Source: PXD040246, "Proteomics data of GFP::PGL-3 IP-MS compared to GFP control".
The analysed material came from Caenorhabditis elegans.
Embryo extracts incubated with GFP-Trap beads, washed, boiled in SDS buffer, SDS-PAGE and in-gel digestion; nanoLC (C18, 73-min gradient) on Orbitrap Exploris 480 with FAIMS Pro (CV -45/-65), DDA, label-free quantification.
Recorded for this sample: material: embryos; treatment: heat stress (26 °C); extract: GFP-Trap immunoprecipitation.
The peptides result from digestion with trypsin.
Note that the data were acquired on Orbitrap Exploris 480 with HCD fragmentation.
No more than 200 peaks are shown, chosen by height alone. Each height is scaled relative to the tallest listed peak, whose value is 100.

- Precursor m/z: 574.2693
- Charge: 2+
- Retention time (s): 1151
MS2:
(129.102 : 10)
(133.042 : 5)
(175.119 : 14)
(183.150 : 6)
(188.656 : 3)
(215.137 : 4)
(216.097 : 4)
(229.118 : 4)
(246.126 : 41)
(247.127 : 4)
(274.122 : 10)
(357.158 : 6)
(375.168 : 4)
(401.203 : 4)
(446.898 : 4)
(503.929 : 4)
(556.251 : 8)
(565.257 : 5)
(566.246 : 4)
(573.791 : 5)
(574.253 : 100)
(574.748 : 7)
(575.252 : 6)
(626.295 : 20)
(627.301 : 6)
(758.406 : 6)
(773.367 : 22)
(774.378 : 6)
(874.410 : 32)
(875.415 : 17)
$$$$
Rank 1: C(+57.02)LTFGGHAER
Confidence: fairly high, 90%
Other candidates: none
Share of listed intensity explained: 51%; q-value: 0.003; From protein: PUM-HD domain-containing protein (puf-9, Q23191); Residues: 584-593
Marked peaks: 133.042 (a1), 175.119 (y1), 215.137 (int(LT)), 246.126 (a2), 247.127 (a2 isotope), 274.122 (b2), 357.158 (b3-H2O), 375.168 (b3), 565.257 (parent-H2O^2+), 626.295 (y6), 627.301 (y6 isotope), 773.367 (y7), 874.410 (y8), 875.415 (y8 isotope)